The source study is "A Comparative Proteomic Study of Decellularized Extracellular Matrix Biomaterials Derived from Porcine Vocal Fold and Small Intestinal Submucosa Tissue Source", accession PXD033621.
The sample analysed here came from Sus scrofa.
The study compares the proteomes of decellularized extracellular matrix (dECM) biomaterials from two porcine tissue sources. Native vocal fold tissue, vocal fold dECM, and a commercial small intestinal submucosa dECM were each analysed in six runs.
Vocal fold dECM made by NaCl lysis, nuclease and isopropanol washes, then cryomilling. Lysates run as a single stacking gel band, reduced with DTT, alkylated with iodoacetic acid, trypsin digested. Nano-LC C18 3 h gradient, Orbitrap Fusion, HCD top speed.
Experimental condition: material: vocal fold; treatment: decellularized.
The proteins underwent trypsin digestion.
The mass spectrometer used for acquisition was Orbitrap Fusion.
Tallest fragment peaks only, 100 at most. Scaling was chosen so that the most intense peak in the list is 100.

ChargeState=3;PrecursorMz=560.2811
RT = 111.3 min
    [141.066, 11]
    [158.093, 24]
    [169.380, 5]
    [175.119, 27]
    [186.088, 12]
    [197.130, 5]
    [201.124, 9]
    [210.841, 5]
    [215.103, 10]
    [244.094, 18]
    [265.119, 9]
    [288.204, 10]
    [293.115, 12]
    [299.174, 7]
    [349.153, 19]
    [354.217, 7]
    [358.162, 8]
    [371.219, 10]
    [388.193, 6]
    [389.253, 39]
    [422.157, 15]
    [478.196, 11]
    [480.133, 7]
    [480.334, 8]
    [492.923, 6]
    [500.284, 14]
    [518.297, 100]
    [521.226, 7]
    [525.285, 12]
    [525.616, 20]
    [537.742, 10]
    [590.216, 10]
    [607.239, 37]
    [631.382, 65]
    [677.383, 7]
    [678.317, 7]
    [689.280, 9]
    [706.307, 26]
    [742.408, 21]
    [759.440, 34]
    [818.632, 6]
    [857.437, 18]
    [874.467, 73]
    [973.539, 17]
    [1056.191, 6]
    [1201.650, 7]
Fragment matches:
a2+ 158.093
y1+ 175.119
b2+ 186.088
internal VD 215.103
internal DQ 244.094
internal YE-CO 265.119
y2+ 288.204
internal YE 293.115
b3+ 349.153
internal EEV 358.162
y6-H2O++ 371.219
y3+ 389.253
internal YEE 422.157
b4+ 478.196
y4-H2O+ 500.284
y4+ 518.297
internal YEEV 521.226
b5-NH3+ 590.216
b5+ 607.239
y5+ 631.382
a6+ 678.317
b6-NH3+ 689.280
b6+ 706.307
y6-NH3+ 742.408
y6+ 759.440
y7-NH3+ 857.437
y7+ 874.467
y8+ 973.539
y10+ 1201.650
Top hit: NAYEEVVDQLETLR
Confidence in the match: 99%
Other possibilities: none
Modified residues: none | Mass error: +0.3 ppm | Share of listed intensity explained: 83% | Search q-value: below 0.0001 | Neutral mass: 1677.821 Da | Order not fixed by the main ion series: N1-A2